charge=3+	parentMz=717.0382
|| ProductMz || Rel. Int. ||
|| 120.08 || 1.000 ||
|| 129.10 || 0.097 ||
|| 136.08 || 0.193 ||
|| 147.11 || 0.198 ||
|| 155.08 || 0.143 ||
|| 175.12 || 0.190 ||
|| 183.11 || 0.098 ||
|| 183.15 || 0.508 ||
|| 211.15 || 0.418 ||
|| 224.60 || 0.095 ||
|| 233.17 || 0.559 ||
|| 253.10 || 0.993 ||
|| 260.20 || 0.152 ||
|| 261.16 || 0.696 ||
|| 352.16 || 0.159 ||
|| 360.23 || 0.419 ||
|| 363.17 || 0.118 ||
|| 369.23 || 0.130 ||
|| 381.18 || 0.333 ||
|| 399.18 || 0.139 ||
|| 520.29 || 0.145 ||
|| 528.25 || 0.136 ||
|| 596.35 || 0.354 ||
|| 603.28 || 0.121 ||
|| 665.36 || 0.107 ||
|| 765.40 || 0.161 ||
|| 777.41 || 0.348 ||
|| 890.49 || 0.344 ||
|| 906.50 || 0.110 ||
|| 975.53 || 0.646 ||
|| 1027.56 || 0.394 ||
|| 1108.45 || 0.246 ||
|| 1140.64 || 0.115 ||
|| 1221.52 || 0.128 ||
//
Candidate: DHVGEAAESLIHLFC[Carbamidomethyl]VVPR (0.90)
Theoretical neutral mass: 2148.0786 Da | Mass error: +6.6 ppm | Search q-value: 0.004 | Order not shown by the fragments: D1-H2, G4-L10, F14-P18
Ion assignments:
F immonium 120.08
y1 175.12
b2 253.10
b3 352.16
y6 777.41
y7 890.49
y8 1027.56
y9 1140.64

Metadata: Species sampled: Arabidopsis thaliana. Conditions of this sample: strain: Col-0; genotype: wild type; material: seedlings (cotyledons); treatment: lincomycin; time: 6 days after sowing; extract: soluble protein fraction. Digestion of the proteins employed trypsin. Recorded on Q Exactive.